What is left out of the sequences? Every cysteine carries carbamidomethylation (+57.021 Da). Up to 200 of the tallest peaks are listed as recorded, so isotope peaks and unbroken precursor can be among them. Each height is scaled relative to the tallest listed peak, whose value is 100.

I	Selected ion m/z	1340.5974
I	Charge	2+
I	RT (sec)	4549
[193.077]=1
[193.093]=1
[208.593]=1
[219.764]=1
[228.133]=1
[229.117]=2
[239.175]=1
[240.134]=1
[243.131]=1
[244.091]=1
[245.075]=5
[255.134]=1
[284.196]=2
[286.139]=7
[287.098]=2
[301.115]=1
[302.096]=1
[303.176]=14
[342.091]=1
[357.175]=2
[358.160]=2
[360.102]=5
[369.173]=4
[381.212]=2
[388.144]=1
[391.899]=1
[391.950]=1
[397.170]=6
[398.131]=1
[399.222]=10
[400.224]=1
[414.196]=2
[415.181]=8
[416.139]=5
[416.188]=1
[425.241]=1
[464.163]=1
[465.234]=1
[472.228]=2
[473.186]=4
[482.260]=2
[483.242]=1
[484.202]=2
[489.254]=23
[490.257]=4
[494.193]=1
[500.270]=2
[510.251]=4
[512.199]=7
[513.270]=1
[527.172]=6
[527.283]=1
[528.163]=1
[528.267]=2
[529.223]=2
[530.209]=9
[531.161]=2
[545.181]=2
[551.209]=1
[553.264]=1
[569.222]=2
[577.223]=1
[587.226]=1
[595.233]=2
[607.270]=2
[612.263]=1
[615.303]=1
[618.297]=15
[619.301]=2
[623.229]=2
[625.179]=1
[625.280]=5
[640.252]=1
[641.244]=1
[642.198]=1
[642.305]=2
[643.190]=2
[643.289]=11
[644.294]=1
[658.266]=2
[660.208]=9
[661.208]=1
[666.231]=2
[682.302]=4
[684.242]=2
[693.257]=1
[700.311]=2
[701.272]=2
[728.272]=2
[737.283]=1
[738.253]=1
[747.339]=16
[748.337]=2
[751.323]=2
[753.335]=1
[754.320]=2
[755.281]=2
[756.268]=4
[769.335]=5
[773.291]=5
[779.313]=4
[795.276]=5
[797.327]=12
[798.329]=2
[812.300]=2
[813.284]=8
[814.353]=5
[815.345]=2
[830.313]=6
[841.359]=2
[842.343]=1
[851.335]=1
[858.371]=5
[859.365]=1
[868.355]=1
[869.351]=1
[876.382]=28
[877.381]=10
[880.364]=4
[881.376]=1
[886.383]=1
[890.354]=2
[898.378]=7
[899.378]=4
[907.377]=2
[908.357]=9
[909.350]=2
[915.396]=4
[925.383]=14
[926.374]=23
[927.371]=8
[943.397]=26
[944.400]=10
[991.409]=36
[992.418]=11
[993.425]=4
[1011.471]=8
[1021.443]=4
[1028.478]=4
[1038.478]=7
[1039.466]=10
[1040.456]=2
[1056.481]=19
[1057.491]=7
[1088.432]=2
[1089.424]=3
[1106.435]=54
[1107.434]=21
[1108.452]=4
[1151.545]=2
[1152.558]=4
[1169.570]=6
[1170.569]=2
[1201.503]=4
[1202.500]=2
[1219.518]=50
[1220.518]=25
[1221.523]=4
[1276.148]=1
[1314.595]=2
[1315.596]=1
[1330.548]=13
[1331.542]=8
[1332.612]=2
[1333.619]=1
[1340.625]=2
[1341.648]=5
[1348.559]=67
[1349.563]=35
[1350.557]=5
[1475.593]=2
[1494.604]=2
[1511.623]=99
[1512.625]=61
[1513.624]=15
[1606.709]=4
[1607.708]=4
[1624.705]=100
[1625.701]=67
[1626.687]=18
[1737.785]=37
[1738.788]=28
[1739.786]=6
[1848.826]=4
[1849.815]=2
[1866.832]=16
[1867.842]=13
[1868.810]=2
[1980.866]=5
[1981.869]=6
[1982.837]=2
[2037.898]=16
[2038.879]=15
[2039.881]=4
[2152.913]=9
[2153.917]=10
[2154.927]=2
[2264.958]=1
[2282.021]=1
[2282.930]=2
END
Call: IGLDEDGNEILYEIDDEEEWQR
Reliability: 0.99
Alternative assignments: none in contention
Modified residues: none
Elemental formula: C115H170N28O46
Calculated monoisotopic mass: 2679.1824 Da
Matched intensity: 80%
Backbone bonds with an ion: 18 of 21
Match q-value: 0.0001
Measured neutral mass: 2679.180 Da
Stretches of unproven order: I1-L3, Q21-R22
Assignments:
303.176  y2
489.254  y3
618.297  y4
747.339  y5
876.382  y6
991.409  y7
1106.435  y8
1219.518  y9
1348.559  y10
1511.623  y11
1624.705  y12
1737.785  y13
1866.832  y14
1980.866  y15
2037.898  y16
2152.913  y17
284.196  b3
399.222  b4
528.267  b5
643.289  b6
700.311  b7
814.353  b8
943.397  b9
1056.481  b10
1169.570  b11
472.228  y3-NH3
858.371  y6-H2O
1088.432  y8-H2O
1201.503  y9-H2O
1330.548  y10-H2O
1494.604  y11-NH3
1606.709  y12-H2O
1848.826  y14-H2O
381.212  b4-H2O
510.251  b5-H2O
625.280  b6-H2O
682.302  b7-H2O
797.327  b8-NH3
925.383  b9-H2O
926.374  b9-NH3
1038.478  b10-H2O
1151.545  b11-H2O
500.270  a5
915.396  a9
1028.478  a10
229.117  internal-LD
243.131  internal-EI
244.091  internal-NE
245.075  internal-DE
286.139  internal-GLD
287.098  internal-DGN
301.115  internal-GNE
302.096  internal-EDG
342.091  internal-DED-H2O
357.175  internal-NEI
358.160  internal-LDE
360.102  internal-DED
414.196  internal-GNEI
415.181  internal-GLDE
416.139  internal-EDGN
473.186  internal-LDED
400.224  b4 isotope
416.188  internal-GLDE isotope
490.257  y3 isotope
619.301  y4 isotope
644.294  b6 isotope
748.337  y5 isotope
798.329  b8-NH3 isotope
877.381  y6 isotope
927.371  b9-NH3 isotope
944.400  b9 isotope
992.418  y7 isotope
993.425  y7 2nd isotope
1057.491  b10 isotope
1107.434  y8 isotope
1170.569  b11 isotope
1202.500  y9-H2O isotope
1220.518  y9 isotope
1221.523  y9 2nd isotope
1331.542  y10-H2O isotope
1349.563  y10 isotope
1350.557  y10 2nd isotope
1512.625  y11 isotope
1513.624  y11 2nd isotope
1607.708  y12-H2O isotope
1625.701  y12 isotope
1738.788  y13 isotope
1739.786  y13 2nd isotope
1849.815  y14-H2O isotope
1867.842  y14 isotope
1981.869  y15 isotope
2153.917  y17 isotope
2154.927  y17 2nd isotope

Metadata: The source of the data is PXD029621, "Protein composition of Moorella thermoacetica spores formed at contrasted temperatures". The sample is from Moorella thermoacetica ATCC 39073. Recorded for this sample: strain: ATCC 39073; material: spores; treatment: sporulation at 55 °C; medium: meat liver agar; extract: total spore protein extract. The proteins had been digested by trypsin. The measurements used Exactive Plus as the mass spectrometer and HCD for fragmentation.